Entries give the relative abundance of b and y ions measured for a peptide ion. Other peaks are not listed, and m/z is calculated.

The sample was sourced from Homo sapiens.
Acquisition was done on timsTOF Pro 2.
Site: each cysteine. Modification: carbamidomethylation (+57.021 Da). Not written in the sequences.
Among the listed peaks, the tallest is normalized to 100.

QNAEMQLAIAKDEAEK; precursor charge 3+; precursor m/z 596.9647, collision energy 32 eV
x = 243.109, intensity = 62, ion = b(2)
x = 314.146, intensity = 60, ion = b(3)
x = 574.229, intensity = 34, ion = b(5)
x = 608.333, intensity = 67, ion = y(11)++
x = 673.853, intensity = 46, ion = y(12)++
x = 738.374, intensity = 58, ion = y(13)++
x = 757.369, intensity = 68, ion = b(14)++
x = 773.893, intensity = 100, ion = y(14)++
x = 830.914, intensity = 73, ion = y(15)++
x = 1198.625, intensity = 46, ion = b(11)
x = 1215.658, intensity = 23, ion = y(11)

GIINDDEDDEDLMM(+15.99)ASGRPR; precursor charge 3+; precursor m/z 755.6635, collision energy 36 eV
x = 398.240, intensity = 34, ion = b(4)
x = 461.223, intensity = 100, ion = y(8)++
x = 513.267, intensity = 62, ion = b(5)
x = 575.279, intensity = 57, ion = y(10)++
x = 754.827, intensity = 76, ion = y(13)++
x = 757.336, intensity = 24, ion = b(7)
x = 819.348, intensity = 56, ion = y(14)++
x = 876.862, intensity = 57, ion = y(15)++
x = 991.397, intensity = 95, ion = y(17)++
x = 1047.939, intensity = 53, ion = y(18)++

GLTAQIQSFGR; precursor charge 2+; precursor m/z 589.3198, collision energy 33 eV
x = 272.160, intensity = 35, ion = b(3)
x = 343.198, intensity = 36, ion = b(4)
x = 379.209, intensity = 32, ion = y(3)
x = 466.241, intensity = 69, ion = y(4)
x = 471.256, intensity = 26, ion = b(5)
x = 584.340, intensity = 31, ion = b(6)
x = 594.299, intensity = 100, ion = y(5)
x = 707.383, intensity = 67, ion = y(6)
x = 712.399, intensity = 22, ion = b(7)
x = 835.442, intensity = 42, ion = y(7)
x = 906.479, intensity = 20, ion = y(8)
x = 1007.527, intensity = 33, ion = y(9)

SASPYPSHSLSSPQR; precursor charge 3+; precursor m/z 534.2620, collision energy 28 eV
x = 400.230, intensity = 63, ion = y(3)
x = 414.188, intensity = 69, ion = b(8)++
x = 456.238, intensity = 73, ion = y(8)++
x = 487.262, intensity = 75, ion = y(4)
x = 499.754, intensity = 71, ion = y(9)++
x = 548.281, intensity = 96, ion = y(10)++
x = 574.294, intensity = 92, ion = y(5)
x = 629.812, intensity = 11, ion = y(11)++
x = 678.339, intensity = 100, ion = y(12)++
x = 687.378, intensity = 74, ion = y(6)
x = 721.855, intensity = 74, ion = y(13)++
x = 757.373, intensity = 56, ion = y(14)++
x = 774.410, intensity = 45, ion = y(7)
x = 911.469, intensity = 28, ion = y(8)
x = 998.501, intensity = 16, ion = y(9)
x = 1095.554, intensity = 27, ion = y(10)

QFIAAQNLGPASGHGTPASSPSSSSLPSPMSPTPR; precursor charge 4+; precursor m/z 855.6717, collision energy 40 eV
x = 276.134, intensity = 38, ion = b(2)
x = 389.218, intensity = 50, ion = b(3)
x = 436.718, intensity = 64, ion = y(8)++
x = 460.255, intensity = 42, ion = b(4)
x = 470.272, intensity = 48, ion = y(4)
x = 485.245, intensity = 96, ion = y(9)++
x = 531.293, intensity = 42, ion = b(5)
x = 541.787, intensity = 70, ion = y(10)++
x = 557.304, intensity = 35, ion = y(5)
x = 585.303, intensity = 34, ion = y(11)++
x = 659.351, intensity = 68, ion = b(6)
x = 672.335, intensity = 54, ion = y(13)++
x = 688.345, intensity = 73, ion = y(6)
x = 725.365, intensity = 25, ion = b(15)++
x = 773.394, intensity = 57, ion = b(7)
x = 785.397, intensity = 65, ion = y(7)
x = 872.429, intensity = 25, ion = y(8)
x = 886.478, intensity = 37, ion = b(8)
x = 903.450, intensity = 18, ion = b(19)++
x = 943.500, intensity = 22, ion = b(9)
x = 946.966, intensity = 27, ion = b(20)++
x = 969.482, intensity = 100, ion = y(9)
x = 1014.489, intensity = 30, ion = y(21)++
x = 1082.566, intensity = 53, ion = y(10)
x = 1226.099, intensity = 41, ion = b(26)++
x = 1256.630, intensity = 37, ion = y(12)

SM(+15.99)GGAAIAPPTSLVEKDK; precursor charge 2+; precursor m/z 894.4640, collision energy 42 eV
x = 349.118, intensity = 88, ion = b(4)
x = 390.235, intensity = 39, ion = y(3)
x = 491.192, intensity = 40, ion = b(6)
x = 519.277, intensity = 25, ion = y(4)
x = 604.276, intensity = 60, ion = b(7)
x = 618.346, intensity = 100, ion = y(5)
x = 675.313, intensity = 29, ion = b(8)
x = 772.366, intensity = 54, ion = b(9)
x = 919.509, intensity = 25, ion = y(8)
x = 1016.562, intensity = 65, ion = y(9)
x = 1113.615, intensity = 70, ion = y(10)
x = 1184.652, intensity = 38, ion = y(11)
x = 1297.736, intensity = 30, ion = y(12)
x = 1439.810, intensity = 32, ion = y(14)

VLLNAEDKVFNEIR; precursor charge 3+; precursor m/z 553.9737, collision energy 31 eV
x = 213.160, intensity = 45, ion = b(2)
x = 326.244, intensity = 50, ion = b(3)
x = 510.777, intensity = 71, ion = y(8)++
x = 575.299, intensity = 74, ion = y(9)++
x = 610.817, intensity = 56, ion = y(10)++
x = 667.839, intensity = 100, ion = y(11)++
x = 678.357, intensity = 52, ion = y(5)
x = 724.381, intensity = 86, ion = y(12)++
x = 777.425, intensity = 41, ion = y(6)
x = 780.923, intensity = 87, ion = y(13)++
x = 905.520, intensity = 31, ion = y(7)
x = 1020.547, intensity = 46, ion = y(8)

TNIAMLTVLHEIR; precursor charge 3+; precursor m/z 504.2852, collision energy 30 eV
x = 216.098, intensity = 54, ion = b(2)
x = 277.656, intensity = 62, ion = y(4)++
x = 288.203, intensity = 64, ion = y(2)
x = 329.182, intensity = 45, ion = b(3)
x = 400.219, intensity = 41, ion = b(4)
x = 417.246, intensity = 48, ion = y(3)
x = 490.798, intensity = 72, ion = y(8)++
x = 547.805, intensity = 16, ion = b(10)++
x = 554.305, intensity = 48, ion = y(4)
x = 556.318, intensity = 100, ion = y(9)++
x = 591.837, intensity = 62, ion = y(10)++
x = 648.379, intensity = 7, ion = y(11)++
x = 667.389, intensity = 43, ion = y(5)
x = 766.457, intensity = 48, ion = y(6)
x = 867.505, intensity = 45, ion = y(7)
x = 980.589, intensity = 24, ion = y(8)

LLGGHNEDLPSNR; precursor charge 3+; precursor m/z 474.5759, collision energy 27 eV
x = 376.194, intensity = 35, ion = y(3)
x = 473.247, intensity = 41, ion = y(4)
x = 475.241, intensity = 8, ion = b(9)++
x = 541.255, intensity = 43, ion = y(9)++
x = 569.765, intensity = 52, ion = y(10)++
x = 586.331, intensity = 50, ion = y(5)
x = 598.276, intensity = 87, ion = y(11)++
x = 654.818, intensity = 100, ion = y(12)++
x = 701.358, intensity = 12, ion = y(6)
x = 721.363, intensity = 37, ion = b(7)
x = 830.400, intensity = 26, ion = y(7)
x = 836.390, intensity = 39, ion = b(8)
x = 944.443, intensity = 20, ion = y(8)

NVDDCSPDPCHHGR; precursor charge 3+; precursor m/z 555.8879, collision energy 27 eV
x = 214.119, intensity = 40, ion = b(2)
x = 232.140, intensity = 52, ion = y(2)
x = 369.199, intensity = 42, ion = y(3)
x = 444.173, intensity = 47, ion = b(4)
x = 488.214, intensity = 100, ion = y(8)++
x = 531.730, intensity = 48, ion = y(9)++
x = 604.203, intensity = 30, ion = b(5)
x = 611.746, intensity = 53, ion = y(10)++
x = 669.259, intensity = 52, ion = y(11)++
x = 717.762, intensity = 61, ion = b(12)++
x = 726.773, intensity = 78, ion = y(12)++
x = 763.342, intensity = 33, ion = y(6)
x = 878.369, intensity = 32, ion = y(7)

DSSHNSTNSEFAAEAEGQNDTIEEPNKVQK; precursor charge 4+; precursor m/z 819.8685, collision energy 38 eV
x = 275.171, intensity = 19, ion = y(2)
x = 465.681, intensity = 71, ion = b(9)++
x = 530.202, intensity = 49, ion = b(10)++
x = 603.737, intensity = 41, ion = b(11)++
x = 616.378, intensity = 37, ion = y(5)
x = 628.232, intensity = 35, ion = b(6)
x = 639.255, intensity = 53, ion = b(12)++
x = 674.774, intensity = 56, ion = b(13)++
x = 713.430, intensity = 33, ion = y(6)
x = 729.280, intensity = 23, ion = b(7)
x = 739.295, intensity = 52, ion = b(14)++
x = 774.813, intensity = 50, ion = b(15)++
x = 800.402, intensity = 56, ion = y(14)++
x = 842.473, intensity = 38, ion = y(7)
x = 843.323, intensity = 18, ion = b(8)
x = 864.924, intensity = 100, ion = y(15)++
x = 900.442, intensity = 46, ion = y(16)++
x = 930.355, intensity = 22, ion = b(9)
x = 964.963, intensity = 72, ion = y(17)++
x = 971.516, intensity = 20, ion = y(8)
x = 1000.482, intensity = 66, ion = y(18)++
x = 1036.000, intensity = 67, ion = y(19)++
x = 1059.397, intensity = 30, ion = b(10)
x = 1109.535, intensity = 35, ion = y(20)++
x = 1185.647, intensity = 42, ion = y(10)
x = 1206.466, intensity = 23, ion = b(11)